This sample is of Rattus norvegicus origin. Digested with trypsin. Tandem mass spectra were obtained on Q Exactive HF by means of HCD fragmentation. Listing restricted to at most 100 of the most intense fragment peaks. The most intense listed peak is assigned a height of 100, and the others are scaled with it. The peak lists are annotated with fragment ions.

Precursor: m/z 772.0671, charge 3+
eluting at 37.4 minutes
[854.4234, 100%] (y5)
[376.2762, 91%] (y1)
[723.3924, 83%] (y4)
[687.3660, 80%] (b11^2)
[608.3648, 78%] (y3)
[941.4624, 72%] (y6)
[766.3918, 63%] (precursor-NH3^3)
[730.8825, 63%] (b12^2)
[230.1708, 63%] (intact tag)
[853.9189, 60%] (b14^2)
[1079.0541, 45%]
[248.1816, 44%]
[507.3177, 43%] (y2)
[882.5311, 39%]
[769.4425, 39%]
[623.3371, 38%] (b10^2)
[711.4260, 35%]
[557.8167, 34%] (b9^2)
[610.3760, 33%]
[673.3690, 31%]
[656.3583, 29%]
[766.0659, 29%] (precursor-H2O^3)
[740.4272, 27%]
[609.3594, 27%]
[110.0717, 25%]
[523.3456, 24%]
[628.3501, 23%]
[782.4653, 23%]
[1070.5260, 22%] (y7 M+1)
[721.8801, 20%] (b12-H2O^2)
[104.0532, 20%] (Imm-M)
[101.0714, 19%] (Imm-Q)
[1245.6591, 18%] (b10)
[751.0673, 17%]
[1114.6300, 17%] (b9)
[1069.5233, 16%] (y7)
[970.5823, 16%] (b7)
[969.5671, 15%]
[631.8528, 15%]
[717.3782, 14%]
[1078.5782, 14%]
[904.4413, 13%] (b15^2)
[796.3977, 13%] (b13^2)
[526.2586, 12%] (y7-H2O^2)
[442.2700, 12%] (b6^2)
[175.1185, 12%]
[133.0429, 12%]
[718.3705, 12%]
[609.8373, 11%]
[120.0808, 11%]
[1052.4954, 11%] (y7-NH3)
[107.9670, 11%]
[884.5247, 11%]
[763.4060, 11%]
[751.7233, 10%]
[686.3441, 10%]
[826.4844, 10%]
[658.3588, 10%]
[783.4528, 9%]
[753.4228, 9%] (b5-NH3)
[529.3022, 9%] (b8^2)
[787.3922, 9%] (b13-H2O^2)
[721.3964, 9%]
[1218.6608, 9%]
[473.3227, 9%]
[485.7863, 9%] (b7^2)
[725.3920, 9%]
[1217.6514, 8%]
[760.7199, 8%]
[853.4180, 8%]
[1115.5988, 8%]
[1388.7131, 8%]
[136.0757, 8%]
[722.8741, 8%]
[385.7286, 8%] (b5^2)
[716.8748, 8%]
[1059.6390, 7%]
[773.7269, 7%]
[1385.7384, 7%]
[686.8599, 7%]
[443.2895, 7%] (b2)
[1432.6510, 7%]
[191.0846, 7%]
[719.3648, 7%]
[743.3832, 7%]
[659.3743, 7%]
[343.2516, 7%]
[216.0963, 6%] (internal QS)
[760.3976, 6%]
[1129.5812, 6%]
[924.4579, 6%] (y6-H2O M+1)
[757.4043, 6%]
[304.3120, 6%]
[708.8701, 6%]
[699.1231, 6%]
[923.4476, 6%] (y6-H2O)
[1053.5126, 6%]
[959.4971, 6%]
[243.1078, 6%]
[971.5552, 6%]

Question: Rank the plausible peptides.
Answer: (+229.16)-GRPMVISSGMQSMDTMK(+229.16), probability 0.99